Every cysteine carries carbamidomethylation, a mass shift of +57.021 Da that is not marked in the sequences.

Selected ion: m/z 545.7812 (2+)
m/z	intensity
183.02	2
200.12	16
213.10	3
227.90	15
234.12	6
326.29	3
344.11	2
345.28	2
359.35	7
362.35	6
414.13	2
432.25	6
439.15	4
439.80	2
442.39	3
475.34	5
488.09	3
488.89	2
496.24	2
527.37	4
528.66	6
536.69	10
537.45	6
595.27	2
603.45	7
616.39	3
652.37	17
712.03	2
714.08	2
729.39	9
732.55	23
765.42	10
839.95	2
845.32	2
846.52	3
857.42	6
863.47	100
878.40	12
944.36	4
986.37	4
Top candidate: NIMEQIQSK
Probability: 99%
Modified residues: none
Molecular formula: C45H79N13O16S
Theoretical neutral mass: 1089.5488 Da
Share of listed intensity explained: 72%
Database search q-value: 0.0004
Protein's organism: Acetobacterium wieringae
Measured neutral mass: 1089.548 Da
Specificity: one end was not made by the enzyme
Residues the ladder does not order: N1-I2
Fragment annotation: 863.47 = y7+ | 732.55 = y6+ | 200.12 = a2+ | 227.90 = b2+ | 536.69 = precursor-H2O++ | 729.39 = b6+ | 359.35 = b3+ | 603.45 = y5+ | 857.42 = b7+ | 432.25 = y7++ | 362.35 = y3+ | 234.12 = y2+ | 475.34 = y4+ | 944.36 = b8+ | 488.09 = b4+ | 846.52 = y7-NH3+ | 616.39 = b5+ | 845.32 = y7-H2O+

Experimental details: Species listed for the study: Acetobacterium wieringae and Anaerotignum neopropionicum DSM 3847. Recorded for this sample: strain: Acetobacterium wieringae strain JM + Anaerotignum neopropionicum DSM 3847; material: cell pellet; treatment: carbon monoxide with 20 mM acetate; medium: basal medium with 1 mM formate, 0.1 g/L yeast extract, 20 mM acetate, CO/N2/CO2 (50:30:20) headspace; time: day 15; extract: SDS lysate, in-gel trypsin digest; fraction: gel slice 3. Enzyme used for proteolysis: trypsin. Fragmentation by CID; spectra measured on LTQ Orbitrap. Fragment tolerance: 0.5 m/z.